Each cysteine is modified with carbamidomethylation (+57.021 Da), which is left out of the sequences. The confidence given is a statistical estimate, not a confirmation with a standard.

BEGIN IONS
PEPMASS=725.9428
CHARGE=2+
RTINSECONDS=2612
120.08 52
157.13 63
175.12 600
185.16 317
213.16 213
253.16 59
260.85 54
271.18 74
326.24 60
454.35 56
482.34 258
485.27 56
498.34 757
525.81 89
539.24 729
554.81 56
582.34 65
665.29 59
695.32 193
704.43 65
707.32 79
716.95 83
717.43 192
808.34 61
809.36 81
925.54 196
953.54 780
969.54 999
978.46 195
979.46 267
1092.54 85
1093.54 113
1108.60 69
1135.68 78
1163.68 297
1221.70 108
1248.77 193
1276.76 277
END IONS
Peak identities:
y(1) +R 175.12
y(4) +PLI 498.34
y(9) 969.54
y(9)++ 485.27
b(2) +LV 213.16
b(3) +I 326.24
b(4) +R 482.34
b(9) 953.54
b(10)++ +P 525.81
b(11) +L 1163.68
b(11)++ 582.34
b(12) +I 1276.76
y(2)-NH3 271.18
y(10)-NH3 1108.60
y(10)-NH3++ 554.81
y(11)-NH3 1221.70
a(4) 454.35
a(9) 925.54
a(11) 1135.68
a(12) 1248.77
parent-H2O++ 716.95
parent-NH3++ 717.43
Ranked matches: {"LVIRPSGTEPLIR": "secure"}
Chemical formula: C65H115N19O18
Calculated mass: 1449.8667 Da
Precursor mass error: +3.0 ppm
Explained intensity: 69%
Bond coverage: 7 of 12
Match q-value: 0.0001
Protein's organism: Brucella abortus
Neutral mass: 1449.871 Da
Order not fixed by the main ion series: L1-V2, P5-E9

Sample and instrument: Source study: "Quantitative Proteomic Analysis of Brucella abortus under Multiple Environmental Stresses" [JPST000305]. The biological source of the sample is Brucella abortus. Experimental condition: strain: 104-M; material: cells. The protein sample was treated with trypsin for digestion. Data were collected on Q Exactive.